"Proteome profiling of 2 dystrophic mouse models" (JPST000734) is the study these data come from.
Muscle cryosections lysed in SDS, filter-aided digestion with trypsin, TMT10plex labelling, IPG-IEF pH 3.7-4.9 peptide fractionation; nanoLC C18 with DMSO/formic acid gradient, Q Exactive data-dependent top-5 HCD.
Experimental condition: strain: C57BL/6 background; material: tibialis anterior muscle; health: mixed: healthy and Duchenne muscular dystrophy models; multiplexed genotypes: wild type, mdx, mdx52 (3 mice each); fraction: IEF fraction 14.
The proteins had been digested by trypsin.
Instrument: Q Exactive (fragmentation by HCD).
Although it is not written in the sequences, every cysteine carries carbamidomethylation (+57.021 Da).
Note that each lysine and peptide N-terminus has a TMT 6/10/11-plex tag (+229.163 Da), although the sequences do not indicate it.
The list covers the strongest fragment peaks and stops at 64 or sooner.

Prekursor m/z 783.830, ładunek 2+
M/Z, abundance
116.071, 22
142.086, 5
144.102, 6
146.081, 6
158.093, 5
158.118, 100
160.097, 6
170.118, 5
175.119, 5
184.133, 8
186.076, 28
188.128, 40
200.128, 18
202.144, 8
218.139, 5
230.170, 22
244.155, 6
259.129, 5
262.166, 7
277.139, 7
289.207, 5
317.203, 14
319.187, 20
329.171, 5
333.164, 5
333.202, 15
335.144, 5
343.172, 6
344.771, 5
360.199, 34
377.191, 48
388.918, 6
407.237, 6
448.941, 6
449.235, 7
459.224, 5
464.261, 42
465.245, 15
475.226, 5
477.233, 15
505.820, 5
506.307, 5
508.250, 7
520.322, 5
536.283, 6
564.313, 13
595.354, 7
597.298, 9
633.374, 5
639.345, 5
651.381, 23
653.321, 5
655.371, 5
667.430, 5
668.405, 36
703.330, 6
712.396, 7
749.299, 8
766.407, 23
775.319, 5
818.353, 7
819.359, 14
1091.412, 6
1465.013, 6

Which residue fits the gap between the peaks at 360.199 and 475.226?
The difference is 115.027, which corresponds to aspartate (D), residue mass 115.027.

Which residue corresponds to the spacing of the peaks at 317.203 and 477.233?
The gap amounts to 160.030; the matching residue is cysteine (C) with carbamidomethylation at residue mass 160.031.

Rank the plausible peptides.
SCPEDCNDQGR [firm]

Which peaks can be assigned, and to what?
158.093 [y1-17]; 175.119 [y1]; 230.170 [cleaved tag]; 289.207 [a1]; 317.203 [b1]; 343.172 [y3-17]; 360.199 [y3]; 449.235 [a2]; 459.224 [b2-18]; 475.226 [y4]; 477.233 [b2]; 703.330 [b4]; 749.299 [y6]; 775.319 [precursor-17^2+]; 818.353 [b5]

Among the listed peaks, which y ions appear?
y1, y3, y4 and y6.

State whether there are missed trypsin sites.
None.